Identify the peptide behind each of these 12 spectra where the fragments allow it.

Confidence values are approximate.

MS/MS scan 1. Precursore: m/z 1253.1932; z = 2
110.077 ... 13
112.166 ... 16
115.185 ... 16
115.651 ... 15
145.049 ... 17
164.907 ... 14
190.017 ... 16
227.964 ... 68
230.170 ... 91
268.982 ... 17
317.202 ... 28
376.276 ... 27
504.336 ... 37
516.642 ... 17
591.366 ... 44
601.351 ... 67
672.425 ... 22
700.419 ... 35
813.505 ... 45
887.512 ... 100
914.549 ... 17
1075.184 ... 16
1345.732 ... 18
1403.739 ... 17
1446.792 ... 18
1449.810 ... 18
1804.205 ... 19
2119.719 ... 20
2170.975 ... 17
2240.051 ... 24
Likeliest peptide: (+229.16)-SIGNVLTSGSAQTATPAQSQK(+229.16) via the M+1 peak
Conf.: very high, 98%
Calculated mass: 2503.3648 Da | Stretches of unproven order: I2-N4, S8-T15, P16-Q18
Identified fragments: 887.51 is y(6)+; 230.17 is cleaved tag; 601.35 is b(4)+; 813.51 is b(6)+; 591.37 is y(3)+; 504.34 is y(2)+; 700.42 is b(5)+; 317.20 is b(1)+; 376.28 is y(1)+; 672.43 is a(5)+; 914.55 is b(7)+

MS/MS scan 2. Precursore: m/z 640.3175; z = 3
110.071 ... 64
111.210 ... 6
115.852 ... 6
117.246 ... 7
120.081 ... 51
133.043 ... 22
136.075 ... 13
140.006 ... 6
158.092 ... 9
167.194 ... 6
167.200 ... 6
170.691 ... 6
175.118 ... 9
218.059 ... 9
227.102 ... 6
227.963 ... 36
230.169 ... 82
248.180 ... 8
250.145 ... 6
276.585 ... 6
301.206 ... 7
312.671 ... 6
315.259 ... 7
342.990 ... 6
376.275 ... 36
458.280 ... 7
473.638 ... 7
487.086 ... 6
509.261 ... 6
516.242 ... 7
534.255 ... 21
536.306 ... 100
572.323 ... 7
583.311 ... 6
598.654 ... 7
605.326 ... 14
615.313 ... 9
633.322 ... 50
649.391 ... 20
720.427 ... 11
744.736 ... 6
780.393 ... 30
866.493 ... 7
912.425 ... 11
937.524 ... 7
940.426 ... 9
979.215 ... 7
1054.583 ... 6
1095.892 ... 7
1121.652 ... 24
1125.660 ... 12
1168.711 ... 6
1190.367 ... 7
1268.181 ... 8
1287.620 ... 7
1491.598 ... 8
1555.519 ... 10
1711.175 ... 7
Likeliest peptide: (+229.16)-C(+57.02)GSVFC(+57.02)GSNAIC(+57.02)K(+229.16) via the M+1 peak
Conf.: very high, 98%
Calculated mass: 1916.9313 Da | Species: Drosophila melanogaster | Stretches of unproven order: C1-S3, G7-N9
Identified fragments: 536.31 is y(2)+; 230.17 is cleaved tag; 120.08 is imm F; 633.32 is b(4)+; 376.28 is y(1)+; 780.39 is b(5)+; 133.04 is imm C(cam); 534.26 is b(3)+; 649.39 is y(3)+; 605.33 is a(4)+; 912.43 is a(6)+; 720.43 is y(4)+; 615.31 is b(4)-H2O+; 940.43 is b(6)+; 516.24 is b(3)-H2O+

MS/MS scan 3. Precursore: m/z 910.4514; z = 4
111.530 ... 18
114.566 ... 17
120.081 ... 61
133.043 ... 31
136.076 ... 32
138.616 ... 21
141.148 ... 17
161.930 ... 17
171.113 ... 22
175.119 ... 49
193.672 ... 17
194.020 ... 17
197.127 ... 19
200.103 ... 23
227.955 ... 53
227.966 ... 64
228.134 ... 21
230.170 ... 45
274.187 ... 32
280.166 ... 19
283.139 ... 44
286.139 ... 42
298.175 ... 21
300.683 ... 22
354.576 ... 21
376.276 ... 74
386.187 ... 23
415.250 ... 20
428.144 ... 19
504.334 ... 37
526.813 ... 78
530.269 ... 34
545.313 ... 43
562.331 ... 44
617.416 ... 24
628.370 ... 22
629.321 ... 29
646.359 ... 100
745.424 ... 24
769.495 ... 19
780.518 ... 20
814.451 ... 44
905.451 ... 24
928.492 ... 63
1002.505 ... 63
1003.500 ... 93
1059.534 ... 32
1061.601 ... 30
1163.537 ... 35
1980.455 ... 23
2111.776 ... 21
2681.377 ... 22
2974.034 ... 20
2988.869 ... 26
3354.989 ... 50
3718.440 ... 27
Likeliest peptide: (+229.16)-LSDTPANMMTPSIFAQAAVDALC(+57.02)PC(+57.02)GVSVEVR via the M+2 peak
Conf.: high, 90%
Calculated mass: 3635.7659 Da | Species: Drosophila melanogaster | Stretches of unproven order: L1-D3, P5-A6, M9-C23, G26-E30
Identified fragments: 646.36 is b(4)+; 1003.50 is y(9)+ iso1; 1002.51 is y(9)+; 928.49 is b(7)+; 120.08 is imm F; 175.12 is y(1)+; 230.17 is cleaved tag; 814.45 is b(6)+; 283.14 is PAN internal; 545.31 is b(3)+; 286.14 is TPS internal; 1059.53 is b(8)+; 274.19 is y(2)+; 133.04 is imm C(cam); 745.42 is y(7)+; 905.45 is y(8)+; 298.18 is PSI internal; 280.17 is PSI-H2O internal

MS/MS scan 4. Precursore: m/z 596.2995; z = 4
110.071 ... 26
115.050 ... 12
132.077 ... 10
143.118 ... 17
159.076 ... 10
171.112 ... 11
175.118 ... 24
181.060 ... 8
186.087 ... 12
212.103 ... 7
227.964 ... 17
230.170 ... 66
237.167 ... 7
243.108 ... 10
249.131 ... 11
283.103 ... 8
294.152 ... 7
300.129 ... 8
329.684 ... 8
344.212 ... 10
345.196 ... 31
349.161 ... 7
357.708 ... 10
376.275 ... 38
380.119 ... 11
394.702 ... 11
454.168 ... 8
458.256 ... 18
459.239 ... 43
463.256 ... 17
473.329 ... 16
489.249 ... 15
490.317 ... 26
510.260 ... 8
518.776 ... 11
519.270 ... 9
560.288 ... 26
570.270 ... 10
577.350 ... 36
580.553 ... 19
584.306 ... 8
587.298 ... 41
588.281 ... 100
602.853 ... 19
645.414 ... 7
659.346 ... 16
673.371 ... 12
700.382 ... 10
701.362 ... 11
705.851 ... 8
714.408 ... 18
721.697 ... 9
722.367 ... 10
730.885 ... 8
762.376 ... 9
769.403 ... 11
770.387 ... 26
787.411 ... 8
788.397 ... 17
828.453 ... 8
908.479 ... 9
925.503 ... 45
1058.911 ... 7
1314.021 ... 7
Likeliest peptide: (+229.16)-N(+0.98)NELSAGGGGQNQPNHSNK(+229.16)
Conf.: very low, 35%
Lower-ranked matches: (+229.16)-NN(+0.98)ELSAGGGGQNQPNHSNK(+229.16) (very low, 35%); (+229.16)-NNELSAGGGGQ(+0.98)NQPNHSNK(+229.16) (very low, 15%)
Species: Drosophila melanogaster
Identified fragments for the leading candidate: 588.28 is b(3)+; 230.17 is cleaved tag; 925.50 is y(6)+; 459.24 is b(2)+; 376.28 is y(1)+; 577.35 is y(3)+; 345.20 is b(1)+; 560.29 is a(3)+; 110.07 is imm H; 770.39 is b(5)-H2O+; 490.32 is y(2)+; 714.41 is y(4)+; 463.26 is y(6)++; 788.40 is b(5)+; 186.09 is GQ internal; 115.05 is GG internal; 673.37 is a(4)+; 518.78 is y(7)-NH3++; 701.36 is b(4)+; 570.27 is b(3)-H2O+; 243.11 is QN internal; 357.71 is y(4)++; 159.08 is SA internal; 762.38 is y(13)++; 908.48 is y(6)-NH3+; 300.13 is GQN internal; 584.31 is y(8)++; 828.45 is y(5)+; 349.16 is PNH internal; 212.10 is PN internal

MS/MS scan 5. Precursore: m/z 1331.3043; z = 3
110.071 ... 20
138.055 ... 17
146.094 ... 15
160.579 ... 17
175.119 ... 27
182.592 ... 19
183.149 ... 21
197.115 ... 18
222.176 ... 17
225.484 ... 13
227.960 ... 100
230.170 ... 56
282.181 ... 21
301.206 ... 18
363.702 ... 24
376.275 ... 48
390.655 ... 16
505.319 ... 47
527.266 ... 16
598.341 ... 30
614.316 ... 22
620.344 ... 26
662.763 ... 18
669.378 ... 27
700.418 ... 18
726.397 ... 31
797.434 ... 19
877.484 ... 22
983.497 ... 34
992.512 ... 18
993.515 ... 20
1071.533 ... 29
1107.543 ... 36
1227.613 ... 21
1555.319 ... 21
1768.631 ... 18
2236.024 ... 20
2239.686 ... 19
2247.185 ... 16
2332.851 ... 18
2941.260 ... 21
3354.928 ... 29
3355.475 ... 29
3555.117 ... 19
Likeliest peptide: (+229.16)-APEAAGAADSVGATTSVAPIAEEDEEDVDDTGVDEK(+229.16) via the M+2 peak
Conf.: high, 90%
Calculated mass: 3988.8802 Da | Species: Drosophila melanogaster | Stretches of unproven order: P2-A4, A8-D9, S10-V28, T31-V33
Identified fragments: 230.17 is cleaved tag; 376.28 is y(1)+; 505.32 is y(2)+; 1107.54 is y(8)+; 983.50 is b(9)+; 726.40 is b(6)+; 598.34 is b(4)+; 669.38 is b(5)+; 620.34 is y(3)+; 877.48 is y(6)+; 282.18 is API internal; 993.52 is y(7)+ iso1; 797.43 is b(7)+; 992.51 is y(7)+; 301.21 is b(1)+

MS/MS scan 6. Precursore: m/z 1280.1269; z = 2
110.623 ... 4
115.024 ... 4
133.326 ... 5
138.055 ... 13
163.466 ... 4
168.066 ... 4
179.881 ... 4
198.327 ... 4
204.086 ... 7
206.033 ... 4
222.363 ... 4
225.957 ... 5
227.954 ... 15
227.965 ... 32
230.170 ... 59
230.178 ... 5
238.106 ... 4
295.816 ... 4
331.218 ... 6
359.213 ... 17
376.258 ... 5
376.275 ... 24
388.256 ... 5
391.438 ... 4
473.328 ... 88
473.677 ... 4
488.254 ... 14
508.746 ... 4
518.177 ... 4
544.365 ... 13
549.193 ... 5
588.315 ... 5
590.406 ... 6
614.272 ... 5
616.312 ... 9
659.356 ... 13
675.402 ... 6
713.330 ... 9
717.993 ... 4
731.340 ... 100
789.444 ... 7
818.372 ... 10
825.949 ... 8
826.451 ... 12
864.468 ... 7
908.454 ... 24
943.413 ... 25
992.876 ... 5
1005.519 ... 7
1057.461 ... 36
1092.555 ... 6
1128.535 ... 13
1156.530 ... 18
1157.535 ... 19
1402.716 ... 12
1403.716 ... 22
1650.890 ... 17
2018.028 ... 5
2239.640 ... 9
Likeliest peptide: (+229.16)-EEQDPDNVPNVSSENMAPK(+229.16) via the M+1 peak
Conf.: very high, 99%
Calculated mass: 2557.2372 Da | Stretches of unproven order: P5-D6, P9-V11, S13-E14
Identified fragments: 731.34 is b(4)+; 473.33 is y(2)+; 230.17 is cleaved tag; 1057.46 is b(7)+; 943.41 is b(6)+; 376.28 is y(1)+; 1403.72 is y(11)+ iso1; 1157.54 is b(8)+ iso1; 1156.53 is b(8)+; 359.21 is b(1)+; 488.25 is b(2)+; 544.37 is y(3)+; 1128.54 is a(8)+; 1402.72 is y(11)+; 616.31 is b(3)+; 713.33 is b(4)-H2O+; 789.44 is y(5)+; 1005.52 is y(7)+; 675.40 is y(4)+; 1092.56 is y(8)+; 331.22 is a(1)+; 588.32 is a(3)+; 614.27 is PNVSSE internal

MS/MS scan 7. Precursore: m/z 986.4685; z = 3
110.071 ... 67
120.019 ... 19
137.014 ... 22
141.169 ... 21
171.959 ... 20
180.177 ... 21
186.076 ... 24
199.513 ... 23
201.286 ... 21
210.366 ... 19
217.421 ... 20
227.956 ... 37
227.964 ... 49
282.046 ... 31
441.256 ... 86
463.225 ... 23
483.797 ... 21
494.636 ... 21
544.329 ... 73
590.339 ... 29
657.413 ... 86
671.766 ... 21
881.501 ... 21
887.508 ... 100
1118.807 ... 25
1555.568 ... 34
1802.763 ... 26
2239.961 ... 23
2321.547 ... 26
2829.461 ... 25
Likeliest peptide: (+229.16)-SNLIHSIGQAGGMSTGFNSSASC(+57.02)SGGSR via the M+1 peak
Conf.: low, 60%
Identified fragments: 657.41 is b(4)+; 441.26 is b(6)++; 544.33 is b(3)+; 110.07 is imm H; 590.34 is b(9)++; 463.23 is y(5)+; 881.50 is b(6)+

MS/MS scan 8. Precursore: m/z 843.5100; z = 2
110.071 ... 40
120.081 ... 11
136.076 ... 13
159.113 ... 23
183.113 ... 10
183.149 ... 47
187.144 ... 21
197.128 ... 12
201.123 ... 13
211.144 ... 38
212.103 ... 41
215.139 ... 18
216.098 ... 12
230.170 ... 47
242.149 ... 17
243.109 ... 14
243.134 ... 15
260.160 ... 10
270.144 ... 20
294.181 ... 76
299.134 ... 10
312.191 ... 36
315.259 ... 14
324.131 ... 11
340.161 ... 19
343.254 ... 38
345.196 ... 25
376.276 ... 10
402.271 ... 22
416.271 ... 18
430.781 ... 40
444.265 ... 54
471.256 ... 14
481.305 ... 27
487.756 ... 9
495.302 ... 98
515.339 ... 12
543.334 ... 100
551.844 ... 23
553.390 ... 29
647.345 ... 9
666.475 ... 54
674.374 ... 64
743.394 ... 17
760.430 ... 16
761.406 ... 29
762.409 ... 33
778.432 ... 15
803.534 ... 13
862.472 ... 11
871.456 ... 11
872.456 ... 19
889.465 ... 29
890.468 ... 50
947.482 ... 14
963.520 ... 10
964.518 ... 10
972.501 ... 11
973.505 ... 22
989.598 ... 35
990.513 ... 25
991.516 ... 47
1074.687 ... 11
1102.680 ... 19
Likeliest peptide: (+229.16)-IPIIHGELIPNQL
Conf.: very high, 99%
Calculated mass: 1685.0079 Da | Stretches of unproven order: P2-I3, P10-N11, Q12-L13
Identified fragments: 495.30 is b(7)++; 666.48 is b(4)+; 230.17 is cleaved tag; 110.07 is imm H; 430.78 is b(6)++; 343.25 is b(1)+; 989.60 is b(7)+; 553.39 is b(3)+; 551.84 is b(8)++; 1102.68 is b(8)+; 340.16 is PNQ internal; 242.15 is y(2)-H2O+; 243.13 is y(2)-NH3+; 315.26 is a(1)+; 471.26 is y(4)+; 803.53 is b(5)+; 1074.69 is a(8)+; 324.13 is HGE internal; 260.16 is y(2)+

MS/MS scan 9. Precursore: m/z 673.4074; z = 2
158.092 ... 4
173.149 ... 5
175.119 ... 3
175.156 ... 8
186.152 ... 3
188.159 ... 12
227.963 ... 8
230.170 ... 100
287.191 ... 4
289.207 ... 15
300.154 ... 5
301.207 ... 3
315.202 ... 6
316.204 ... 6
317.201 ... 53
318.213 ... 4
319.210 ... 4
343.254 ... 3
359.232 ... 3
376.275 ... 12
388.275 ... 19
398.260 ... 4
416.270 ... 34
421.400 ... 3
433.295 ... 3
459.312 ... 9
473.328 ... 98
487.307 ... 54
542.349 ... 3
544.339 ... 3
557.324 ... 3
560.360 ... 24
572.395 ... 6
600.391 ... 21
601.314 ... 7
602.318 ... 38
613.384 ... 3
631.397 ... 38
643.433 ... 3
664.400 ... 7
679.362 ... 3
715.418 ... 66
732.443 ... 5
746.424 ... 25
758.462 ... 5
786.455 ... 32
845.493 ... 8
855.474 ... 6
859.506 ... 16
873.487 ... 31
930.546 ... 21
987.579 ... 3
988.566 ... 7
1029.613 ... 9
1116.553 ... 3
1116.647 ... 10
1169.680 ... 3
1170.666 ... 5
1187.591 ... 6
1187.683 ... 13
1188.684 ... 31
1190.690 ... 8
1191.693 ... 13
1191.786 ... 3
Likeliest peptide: (+229.16)-SVAIDASPK(+229.16)
Conf.: very high, 99%
Calculated mass: 1344.8019 Da | Species: Drosophila melanogaster | Stretches of unproven order: none
Identified fragments: 230.17 is cleaved tag; 473.33 is y(2)+; 715.42 is b(5)+; 487.31 is b(3)+; 317.20 is b(1)+; 631.40 is y(4)+; 416.27 is b(2)+; 786.46 is b(6)+; 873.49 is b(7)+; 746.42 is y(5)+; 560.36 is y(3)+; 600.39 is b(4)+; 930.55 is y(7)+; 388.28 is a(2)+; 859.51 is y(6)+; 289.21 is a(1)+; 376.28 is y(1)+; 1029.61 is y(8)+; 459.31 is a(3)+; 845.49 is a(7)+; 664.40 is precursor-H2O++; 316.20 is y(4)++; 855.47 is b(7)-H2O+; 572.40 is a(4)+; 300.15 is AID internal; 758.46 is a(6)+; 398.26 is b(2)-H2O+; 613.38 is y(4)-H2O+; 542.35 is y(3)-H2O+

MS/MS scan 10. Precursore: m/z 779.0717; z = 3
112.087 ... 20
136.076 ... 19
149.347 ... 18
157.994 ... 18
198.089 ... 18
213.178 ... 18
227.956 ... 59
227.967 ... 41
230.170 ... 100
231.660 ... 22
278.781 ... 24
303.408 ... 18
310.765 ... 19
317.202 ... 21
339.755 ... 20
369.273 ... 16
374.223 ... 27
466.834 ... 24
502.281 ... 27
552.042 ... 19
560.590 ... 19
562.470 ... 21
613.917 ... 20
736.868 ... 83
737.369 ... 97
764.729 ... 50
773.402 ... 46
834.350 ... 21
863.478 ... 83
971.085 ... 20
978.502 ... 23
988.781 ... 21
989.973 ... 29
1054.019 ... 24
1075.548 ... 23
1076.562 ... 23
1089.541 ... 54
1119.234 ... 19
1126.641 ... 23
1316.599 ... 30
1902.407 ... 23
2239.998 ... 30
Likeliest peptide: (+229.16)-SGGASGTGTAQRPN(+0.98)GTSQNK(+229.16)
Conf.: high, 85%
Calculated mass: 2334.1930 Da | Species: Drosophila melanogaster | Stretches of unproven order: G3-A4, S5-R12, G15-K20
Identified fragments: 230.17 is cleaved tag; 737.37 is b(14)++ iso1; 736.87 is b(14)++; 863.48 is y(6)+; 773.40 is precursor-NH3+++; 502.28 is b(4)+; 374.22 is b(2)+; 1075.55 is y(8)+; 978.50 is y(7)+; 317.20 is b(1)+; 112.09 is imm R-NH3

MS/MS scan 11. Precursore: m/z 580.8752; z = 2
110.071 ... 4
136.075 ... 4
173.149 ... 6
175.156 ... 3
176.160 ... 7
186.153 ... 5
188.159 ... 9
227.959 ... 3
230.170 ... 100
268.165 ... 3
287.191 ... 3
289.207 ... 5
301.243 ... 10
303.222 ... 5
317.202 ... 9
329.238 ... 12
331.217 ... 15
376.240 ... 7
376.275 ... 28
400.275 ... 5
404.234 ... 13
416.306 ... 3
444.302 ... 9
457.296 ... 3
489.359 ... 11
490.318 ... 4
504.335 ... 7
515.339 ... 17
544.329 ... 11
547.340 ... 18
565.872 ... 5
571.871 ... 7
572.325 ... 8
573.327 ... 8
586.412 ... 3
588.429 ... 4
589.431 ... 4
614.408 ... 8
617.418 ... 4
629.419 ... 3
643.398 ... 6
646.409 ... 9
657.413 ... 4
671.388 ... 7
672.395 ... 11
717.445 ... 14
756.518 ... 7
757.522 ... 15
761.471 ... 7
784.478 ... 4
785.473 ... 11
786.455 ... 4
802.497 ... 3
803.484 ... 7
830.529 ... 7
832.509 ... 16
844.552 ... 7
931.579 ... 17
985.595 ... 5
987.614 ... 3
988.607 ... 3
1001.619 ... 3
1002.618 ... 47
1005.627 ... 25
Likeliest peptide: (+229.16)-TIAVGNK(+229.16)
Conf.: high, 90%
Calculated mass: 1159.7331 Da | Stretches of unproven order: none
Identified fragments: 230.17 is cleaved tag; 376.28 is y(1)+; 547.34 is y(3)+; 515.34 is b(3)+; 331.22 is b(1)+; 717.45 is y(5)+; 785.47 is b(6)+; 646.41 is y(4)+; 444.30 is b(2)+; 614.41 is b(4)+; 571.87 is precursor-H2O++; 830.53 is y(6)+; 303.22 is a(1)+; 490.32 is y(2)+; 586.41 is a(4)+; 416.31 is a(2)+

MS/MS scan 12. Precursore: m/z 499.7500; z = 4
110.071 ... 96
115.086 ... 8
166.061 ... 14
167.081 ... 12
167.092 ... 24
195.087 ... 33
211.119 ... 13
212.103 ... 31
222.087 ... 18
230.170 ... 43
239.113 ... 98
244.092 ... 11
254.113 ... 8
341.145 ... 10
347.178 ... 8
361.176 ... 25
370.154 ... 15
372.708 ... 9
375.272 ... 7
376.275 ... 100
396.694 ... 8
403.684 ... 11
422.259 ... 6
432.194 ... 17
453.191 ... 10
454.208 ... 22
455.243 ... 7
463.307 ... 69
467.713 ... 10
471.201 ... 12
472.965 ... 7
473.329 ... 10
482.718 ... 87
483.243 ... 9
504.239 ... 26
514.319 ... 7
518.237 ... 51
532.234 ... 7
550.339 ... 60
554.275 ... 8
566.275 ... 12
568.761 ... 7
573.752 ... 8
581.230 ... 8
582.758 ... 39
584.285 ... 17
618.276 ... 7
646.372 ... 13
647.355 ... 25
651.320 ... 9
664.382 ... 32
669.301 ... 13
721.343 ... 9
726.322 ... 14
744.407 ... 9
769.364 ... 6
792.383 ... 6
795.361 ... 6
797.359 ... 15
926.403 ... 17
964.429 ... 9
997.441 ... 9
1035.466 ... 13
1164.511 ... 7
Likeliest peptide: THMTLHADGAEAPNSSK(+229.16)
Conf.: very high, 99%
Calculated mass: 1994.9683 Da | Species: Drosophila melanogaster | Stretches of unproven order: T1-H2
Identified fragments: 376.28 is y(1)+; 239.11 is b(2)+; 110.07 is imm H; 482.72 is b(9)++; 463.31 is y(2)+; 550.34 is y(3)+; 518.24 is b(10)++; 230.17 is cleaved tag; 582.76 is b(11)++; 664.38 is y(4)+; 212.10 is PN internal; 361.18 is b(6)++; 647.36 is y(4)-NH3+; 454.21 is b(8)++; 584.29 is b(5)+; 370.15 is b(3)+; 646.37 is y(4)-H2O+; 211.12 is a(2)+; 1035.47 is b(10)+; 471.20 is b(4)+; 566.28 is b(5)-H2O+; 244.09 is ADG internal; 453.19 is b(4)-H2O+; 744.41 is y(5)-NH3+; 372.71 is y(5)-NH3++; 721.34 is b(6)+; 964.43 is b(9)+; 396.69 is b(7)++; 573.75 is b(11)-H2O++; 618.28 is b(12)++; 1164.51 is b(11)+; 792.38 is b(7)+

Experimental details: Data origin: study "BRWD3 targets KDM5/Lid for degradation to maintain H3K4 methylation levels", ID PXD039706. organism=Drosophila melanogaster. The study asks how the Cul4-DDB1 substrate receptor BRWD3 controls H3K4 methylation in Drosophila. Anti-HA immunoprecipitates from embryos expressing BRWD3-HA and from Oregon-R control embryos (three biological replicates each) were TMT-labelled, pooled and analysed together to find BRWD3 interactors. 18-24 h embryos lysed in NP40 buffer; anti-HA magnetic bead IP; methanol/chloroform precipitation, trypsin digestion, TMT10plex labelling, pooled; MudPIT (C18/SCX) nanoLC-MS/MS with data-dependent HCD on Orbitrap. Sample conditions: material: embryos; time: 18-24 h after egg laying; extract: anti-HA immunoprecipitation; mixed conditions: BRWD3-HA IP and Oregon-R control IP, 3 replicates each. Enzyme: trypsin. The peptide ions were fragmented by HCD; the mass spectrometer was Orbitrap Fusion.